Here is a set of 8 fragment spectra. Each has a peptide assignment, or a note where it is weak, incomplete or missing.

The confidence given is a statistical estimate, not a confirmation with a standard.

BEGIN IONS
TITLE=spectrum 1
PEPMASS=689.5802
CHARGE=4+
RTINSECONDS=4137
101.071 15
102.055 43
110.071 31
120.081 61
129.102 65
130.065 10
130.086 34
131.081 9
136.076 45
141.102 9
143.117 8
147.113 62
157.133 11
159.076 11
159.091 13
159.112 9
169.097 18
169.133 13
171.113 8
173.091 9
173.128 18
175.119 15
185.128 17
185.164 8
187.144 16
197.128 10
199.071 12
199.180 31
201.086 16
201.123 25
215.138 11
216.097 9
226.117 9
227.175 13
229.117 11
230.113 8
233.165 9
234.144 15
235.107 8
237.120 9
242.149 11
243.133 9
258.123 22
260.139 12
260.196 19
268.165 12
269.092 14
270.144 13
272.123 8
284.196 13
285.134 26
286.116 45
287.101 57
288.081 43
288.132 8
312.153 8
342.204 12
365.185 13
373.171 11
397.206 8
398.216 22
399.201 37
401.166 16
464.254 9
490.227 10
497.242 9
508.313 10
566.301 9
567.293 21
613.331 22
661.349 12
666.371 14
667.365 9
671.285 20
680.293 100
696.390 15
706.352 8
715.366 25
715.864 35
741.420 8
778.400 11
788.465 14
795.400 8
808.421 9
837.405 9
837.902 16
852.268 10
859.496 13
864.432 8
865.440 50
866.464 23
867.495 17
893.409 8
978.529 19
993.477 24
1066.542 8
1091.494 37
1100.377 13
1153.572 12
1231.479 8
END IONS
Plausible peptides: unknown
Observed mass: 2754.292 Da

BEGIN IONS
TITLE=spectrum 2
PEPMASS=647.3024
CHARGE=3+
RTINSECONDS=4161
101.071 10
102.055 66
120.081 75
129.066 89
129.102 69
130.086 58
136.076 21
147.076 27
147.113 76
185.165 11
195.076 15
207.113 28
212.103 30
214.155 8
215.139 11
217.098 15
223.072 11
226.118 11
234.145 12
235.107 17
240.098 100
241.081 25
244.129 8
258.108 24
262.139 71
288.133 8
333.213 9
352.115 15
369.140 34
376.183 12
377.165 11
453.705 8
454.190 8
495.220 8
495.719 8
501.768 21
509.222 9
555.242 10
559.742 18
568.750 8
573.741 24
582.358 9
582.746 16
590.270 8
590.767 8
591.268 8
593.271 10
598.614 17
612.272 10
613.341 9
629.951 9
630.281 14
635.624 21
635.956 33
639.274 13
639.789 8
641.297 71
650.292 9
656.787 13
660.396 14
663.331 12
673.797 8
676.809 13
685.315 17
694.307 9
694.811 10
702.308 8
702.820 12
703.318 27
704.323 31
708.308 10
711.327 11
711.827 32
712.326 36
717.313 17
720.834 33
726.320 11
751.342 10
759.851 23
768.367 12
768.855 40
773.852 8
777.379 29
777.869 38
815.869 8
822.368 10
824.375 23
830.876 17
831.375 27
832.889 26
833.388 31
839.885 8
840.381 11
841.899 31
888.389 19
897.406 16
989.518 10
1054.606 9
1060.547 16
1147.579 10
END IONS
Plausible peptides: {"EQELAALNQELSSLNDK, carrying a calcium ion in place of two protons (+37.947 Da) at an undetermined site": "90%"}
Species: Drosophila melanogaster; Observed mass: 1938.885 Da
Fragment annotation:
b2-H2O	240.098
y1	147.113
y2	262.139
parent-H2O^3	641.297
y1-H2O	129.102
a1	102.055
y1-NH3	130.086
y13-NH3^2	712.326
b3-H2O	369.140
y13^2	720.834
y13-H2O^2	711.827
y15^2	841.899
y15-NH3^2	833.388
y14^2	777.379
y15-H2O^2	832.889
b2-NH3	241.081
b2	258.108
y12^2	685.315
y16-NH3^2	897.406
y12-NH3^2	676.809
y3	376.183
y6	663.331
y14-H2O^2	768.367
imm(Q)	101.071
y2-H2O	244.129

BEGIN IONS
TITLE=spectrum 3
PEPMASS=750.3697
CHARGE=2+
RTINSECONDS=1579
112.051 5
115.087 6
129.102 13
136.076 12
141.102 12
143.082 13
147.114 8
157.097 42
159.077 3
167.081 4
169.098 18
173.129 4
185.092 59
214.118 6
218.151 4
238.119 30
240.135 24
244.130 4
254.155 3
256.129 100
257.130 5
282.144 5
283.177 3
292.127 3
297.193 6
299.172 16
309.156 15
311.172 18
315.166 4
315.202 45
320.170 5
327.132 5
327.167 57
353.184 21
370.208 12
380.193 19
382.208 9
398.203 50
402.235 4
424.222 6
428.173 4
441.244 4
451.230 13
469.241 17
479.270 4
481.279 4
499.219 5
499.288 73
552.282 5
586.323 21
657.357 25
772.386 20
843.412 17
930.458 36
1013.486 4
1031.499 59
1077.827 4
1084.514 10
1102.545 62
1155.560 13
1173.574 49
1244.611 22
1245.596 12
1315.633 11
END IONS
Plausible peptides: {"SPAAAATSADASPSPAK": "99%"}
Observed mass: 1498.725 Da
Fragment annotation:
b3	256.129
y5	499.288
y12	1102.545
y11	1031.499
b2	185.092
b4	327.167
b5	398.203
y13	1173.574
y3	315.202
a2	157.097
y10	930.458
b3-H2O	238.119
y7	657.357
int(PAA)	240.135
y14	1244.611
y6	586.323
int(PSPA)	353.184
y8	772.386
b5-H2O	380.193
int(PA)	169.098
int(PAAA)	311.172
y9	843.412
b6	469.241
a4	299.172
b4-H2O	309.156
b6-H2O	451.230
int(AA)	143.082
y13-H2O	1155.560
y1-H2O	129.102
int(PA-CO)	141.102
a5	370.208
int(PAAAA)	382.208
y1	147.114
int(AAA)	214.118
int(AA-CO)	115.087
y3-H2O	297.193
int(PSP)	282.144
b7-H2O	552.282
y5-H2O	481.279
y11-H2O	1013.486
int(AAAT)	315.166
b2-H2O	167.081
y2	218.151
int(AAT)	244.130
y4	402.235
a6	441.244
int(SA)	159.077

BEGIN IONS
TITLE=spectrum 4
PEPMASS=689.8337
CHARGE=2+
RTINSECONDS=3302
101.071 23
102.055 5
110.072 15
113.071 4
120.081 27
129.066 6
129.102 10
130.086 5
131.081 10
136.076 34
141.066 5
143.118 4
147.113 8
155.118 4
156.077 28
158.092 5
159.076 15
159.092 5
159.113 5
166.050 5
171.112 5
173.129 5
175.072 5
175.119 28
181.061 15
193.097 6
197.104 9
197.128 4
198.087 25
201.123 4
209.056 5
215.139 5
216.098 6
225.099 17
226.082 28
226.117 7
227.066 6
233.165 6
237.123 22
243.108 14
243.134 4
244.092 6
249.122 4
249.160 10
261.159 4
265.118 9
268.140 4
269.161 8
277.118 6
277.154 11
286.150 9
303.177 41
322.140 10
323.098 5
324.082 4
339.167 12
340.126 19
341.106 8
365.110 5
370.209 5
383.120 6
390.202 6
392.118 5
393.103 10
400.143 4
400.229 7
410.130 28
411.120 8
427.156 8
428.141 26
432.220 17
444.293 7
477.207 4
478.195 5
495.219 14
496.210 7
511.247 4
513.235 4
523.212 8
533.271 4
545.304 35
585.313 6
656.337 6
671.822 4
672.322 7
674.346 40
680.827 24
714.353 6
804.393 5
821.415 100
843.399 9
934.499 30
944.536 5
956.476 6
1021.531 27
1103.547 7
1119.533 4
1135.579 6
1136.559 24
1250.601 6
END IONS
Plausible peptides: {"QNN(deam)SIFELEQR": "98%"}
Species: Drosophila melanogaster; Observed mass: 1377.653 Da
Fragment annotation:
y6	821.415
y2	303.177
y5	674.346
y4	545.304
y7	934.499
y1	175.119
b2-NH3	226.082
y8	1021.531
imm(F)	120.081
b4-NH3	428.141
y9	1136.559
parent-H2O^2	680.827
a1	101.071
b3-H2O	340.126
y3	432.220
b2-H2O	225.099
b2	243.108
y2-NH3	286.150
b3-NH3	341.106
b4-H2O	427.156
y5-H2O	656.337
int(IF-CO)	233.165
int(FE)	277.118
int(IFE)	390.202
y10	1250.601
y1-NH3	158.092
int(SI-CO)	173.129
imm(E)	102.055
int(EL-CO)	215.139
y6-NH3	804.393
int(EL)	243.134
int(IF)	261.159
y9-NH3	1119.533
int(FE-CO)	249.122
int(SI)	201.123

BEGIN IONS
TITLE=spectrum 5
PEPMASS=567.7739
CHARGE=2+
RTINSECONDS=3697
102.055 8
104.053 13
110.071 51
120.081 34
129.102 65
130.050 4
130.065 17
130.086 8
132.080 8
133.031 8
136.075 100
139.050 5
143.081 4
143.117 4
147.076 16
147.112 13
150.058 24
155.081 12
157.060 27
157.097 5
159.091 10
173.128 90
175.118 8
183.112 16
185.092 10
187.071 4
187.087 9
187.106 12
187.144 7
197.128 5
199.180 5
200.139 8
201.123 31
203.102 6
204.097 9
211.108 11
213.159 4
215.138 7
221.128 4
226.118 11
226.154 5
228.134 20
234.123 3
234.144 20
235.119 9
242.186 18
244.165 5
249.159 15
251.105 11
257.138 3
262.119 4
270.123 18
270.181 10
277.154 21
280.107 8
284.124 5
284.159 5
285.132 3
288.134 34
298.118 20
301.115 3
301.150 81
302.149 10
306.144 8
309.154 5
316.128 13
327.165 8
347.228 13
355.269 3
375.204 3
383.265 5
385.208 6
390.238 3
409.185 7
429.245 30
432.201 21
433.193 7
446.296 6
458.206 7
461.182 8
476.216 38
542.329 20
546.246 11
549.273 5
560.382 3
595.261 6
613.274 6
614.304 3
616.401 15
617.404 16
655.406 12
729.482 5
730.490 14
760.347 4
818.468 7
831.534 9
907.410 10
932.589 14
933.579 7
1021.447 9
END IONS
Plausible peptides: {"INFFHPGATM": "95%"}
Species: Drosophila melanogaster; Observed mass: 1133.533 Da
Fragment annotation:
imm(H)	110.071
y5	476.216
imm(F)	120.081
y1	150.058
b2	228.134
imm(M)	104.053
b2-NH3	211.108
y2	251.105
y8	907.410
y9	1021.447
a2	200.139
y5-H2O	458.206
y6	613.274
y6-H2O	595.261
y7	760.347
b3	375.204

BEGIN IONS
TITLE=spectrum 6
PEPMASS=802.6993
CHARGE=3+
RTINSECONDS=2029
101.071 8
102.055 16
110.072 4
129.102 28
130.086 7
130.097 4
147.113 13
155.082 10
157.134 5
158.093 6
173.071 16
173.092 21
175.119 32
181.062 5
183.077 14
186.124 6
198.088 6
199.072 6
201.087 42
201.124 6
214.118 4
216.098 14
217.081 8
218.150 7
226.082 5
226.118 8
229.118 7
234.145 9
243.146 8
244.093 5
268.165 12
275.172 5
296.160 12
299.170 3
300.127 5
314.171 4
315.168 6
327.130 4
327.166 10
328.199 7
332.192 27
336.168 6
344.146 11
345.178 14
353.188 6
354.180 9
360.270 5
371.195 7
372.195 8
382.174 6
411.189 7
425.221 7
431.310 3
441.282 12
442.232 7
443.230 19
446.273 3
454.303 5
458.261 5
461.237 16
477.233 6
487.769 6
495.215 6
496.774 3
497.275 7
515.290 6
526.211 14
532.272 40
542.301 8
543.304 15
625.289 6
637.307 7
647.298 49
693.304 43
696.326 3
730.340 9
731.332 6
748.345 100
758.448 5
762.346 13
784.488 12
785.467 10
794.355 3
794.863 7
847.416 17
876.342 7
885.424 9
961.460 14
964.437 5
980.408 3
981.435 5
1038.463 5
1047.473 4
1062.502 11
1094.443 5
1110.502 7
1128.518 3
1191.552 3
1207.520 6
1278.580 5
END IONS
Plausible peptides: {"EAIDDVNKNESETNVTN(deam)AEGGAK": "99%"}
Species: Drosophila melanogaster; Observed mass: 2405.076 Da
Fragment annotation:
y8	748.345
y7	647.298
b2	201.087
y6	532.272
y1-H2O	129.102
y4	332.192
a2	173.092
y5-H2O	443.230
y9	847.416
a1	102.055
y5	461.237
int(TN)	216.098
y10	961.460
b5-H2O	526.211
b2-H2O	183.077
y1	147.113
b3-H2O	296.160
y11	1062.502
int(IDD)	344.146
y8-H2O	730.340
b8	885.424
int(ES)	217.081
int(NK)	243.146
int(ID)	229.118
b4-H2O	411.189
y2	218.150
b10-H2O	1110.502
y1-NH3	130.086
int(ES-H2O)	199.072
b6-H2O	625.289
y2-NH3	201.124
y4-NH3	315.168
int(VN-CO)	186.124
int(TN-H2O)	198.088
int(NE-H2O)	226.082
y20-NH3^2	1038.463
y13	1278.580
y3	275.172
int(NE)	244.093
b18-H2O^2	964.437
int(VN)	214.118
b3	314.171
b10	1128.518
y12	1191.552

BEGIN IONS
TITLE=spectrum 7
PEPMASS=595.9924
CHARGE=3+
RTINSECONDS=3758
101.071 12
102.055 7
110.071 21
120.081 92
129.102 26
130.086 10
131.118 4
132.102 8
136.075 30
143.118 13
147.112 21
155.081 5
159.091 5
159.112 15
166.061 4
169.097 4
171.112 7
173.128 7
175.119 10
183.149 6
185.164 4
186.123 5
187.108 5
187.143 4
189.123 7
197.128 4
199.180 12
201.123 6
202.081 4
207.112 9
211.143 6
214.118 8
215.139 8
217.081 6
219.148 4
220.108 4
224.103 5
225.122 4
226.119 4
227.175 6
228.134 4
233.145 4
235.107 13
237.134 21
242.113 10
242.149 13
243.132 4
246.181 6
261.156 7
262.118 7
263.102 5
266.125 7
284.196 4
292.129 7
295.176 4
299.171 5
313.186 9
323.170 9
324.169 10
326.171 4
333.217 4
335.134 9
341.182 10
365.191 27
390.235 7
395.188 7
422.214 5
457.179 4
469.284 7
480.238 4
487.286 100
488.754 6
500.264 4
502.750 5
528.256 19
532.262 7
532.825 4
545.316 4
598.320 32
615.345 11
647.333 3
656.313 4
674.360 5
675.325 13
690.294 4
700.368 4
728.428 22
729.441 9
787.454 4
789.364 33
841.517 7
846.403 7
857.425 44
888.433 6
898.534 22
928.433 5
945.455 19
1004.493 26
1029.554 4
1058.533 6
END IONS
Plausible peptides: {"VHQYFNVGLIQP(ox)GAVK": "40%", "anything else": "60%"}
Observed mass: 1784.955 Da
Fragment annotation:
y5	487.286
imm(F)	120.081
b6	789.364
y6-NH3	598.320
imm(Y)	136.075
b3	365.191
y1-H2O	129.102
y9	898.534
y7	728.428
b2	237.134
y1	147.112
imm(H)	110.071
b8	945.455
b4	528.256
y3^2	159.112
b5	675.325
int(IQ)	242.149
int(GL-CO)	143.118
int(LI-CO)	199.180
imm(Q)	101.071
y6	615.345
y1-NH3	130.086
int(QP(ox))	242.113
int(P(ox)GAV)	341.182
int(NV)	214.118
int(HQ)	266.125
b6^2	395.188
y8	841.517
int(FN)	262.118
int(QY)	292.129
int(GL)	171.112
y2	246.181
int(LI)	227.175
b9	1058.533
b7	888.433
b8-NH3	928.433
int(NV-CO)	186.123
a4	500.264
int(GAV)	228.134
int(GLI)	284.196
a5	647.333

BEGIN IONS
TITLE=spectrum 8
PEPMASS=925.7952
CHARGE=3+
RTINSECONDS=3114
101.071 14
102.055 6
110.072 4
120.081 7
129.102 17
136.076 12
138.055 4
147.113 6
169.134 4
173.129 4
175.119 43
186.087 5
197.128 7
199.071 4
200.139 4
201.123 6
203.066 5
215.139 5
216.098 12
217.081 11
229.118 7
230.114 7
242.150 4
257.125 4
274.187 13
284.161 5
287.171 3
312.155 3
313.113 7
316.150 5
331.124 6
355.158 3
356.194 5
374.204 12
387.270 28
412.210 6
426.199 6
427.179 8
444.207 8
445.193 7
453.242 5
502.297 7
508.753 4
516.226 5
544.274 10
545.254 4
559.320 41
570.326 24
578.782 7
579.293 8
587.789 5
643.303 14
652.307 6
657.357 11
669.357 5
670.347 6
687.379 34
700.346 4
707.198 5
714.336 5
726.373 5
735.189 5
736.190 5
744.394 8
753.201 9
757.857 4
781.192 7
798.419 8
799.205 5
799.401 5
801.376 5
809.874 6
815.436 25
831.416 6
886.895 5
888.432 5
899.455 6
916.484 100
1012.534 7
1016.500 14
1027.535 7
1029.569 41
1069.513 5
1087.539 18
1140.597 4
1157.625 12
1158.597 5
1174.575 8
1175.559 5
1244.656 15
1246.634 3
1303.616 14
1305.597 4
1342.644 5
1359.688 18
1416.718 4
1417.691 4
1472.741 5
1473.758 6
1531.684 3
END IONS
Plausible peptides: unassigned
Observed mass: 2774.364 Da

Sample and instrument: The specimen is from Drosophila melanogaster. The proteins were cleaved with trypsin. Note that the data were acquired on Q Exactive with HCD fragmentation.